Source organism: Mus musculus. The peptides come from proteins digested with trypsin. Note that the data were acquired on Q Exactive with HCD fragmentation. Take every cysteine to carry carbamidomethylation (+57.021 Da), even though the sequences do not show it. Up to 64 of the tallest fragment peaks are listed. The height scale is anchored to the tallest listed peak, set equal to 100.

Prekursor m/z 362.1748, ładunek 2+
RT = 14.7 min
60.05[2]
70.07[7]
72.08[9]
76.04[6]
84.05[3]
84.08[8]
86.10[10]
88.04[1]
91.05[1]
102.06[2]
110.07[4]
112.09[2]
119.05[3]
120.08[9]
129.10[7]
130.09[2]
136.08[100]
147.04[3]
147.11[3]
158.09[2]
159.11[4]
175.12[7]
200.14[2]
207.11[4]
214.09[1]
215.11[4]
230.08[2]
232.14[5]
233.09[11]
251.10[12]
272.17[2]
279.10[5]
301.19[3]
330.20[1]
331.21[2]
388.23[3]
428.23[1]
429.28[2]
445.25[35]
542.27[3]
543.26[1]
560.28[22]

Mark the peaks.
175.12: y1+ +R; 232.14: y2+ +G; 331.21: y3+ +V; 388.23: y4+ +G; 445.25: y5+ +G; 560.28: y6+ +N[Deamidated]; 279.10: b2+ +YN[Deamidated]; 158.09: y1-NH3+; 215.11: y2-NH3+; 428.23: y5-NH3+; 251.10: a2+; 230.08: int. N[Deamidated]GG; 72.08: immonium V; 112.09: immonium R-NH3; 136.08: immonium Y

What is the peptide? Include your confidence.
  YN[Deamidated]GGVGR 0.99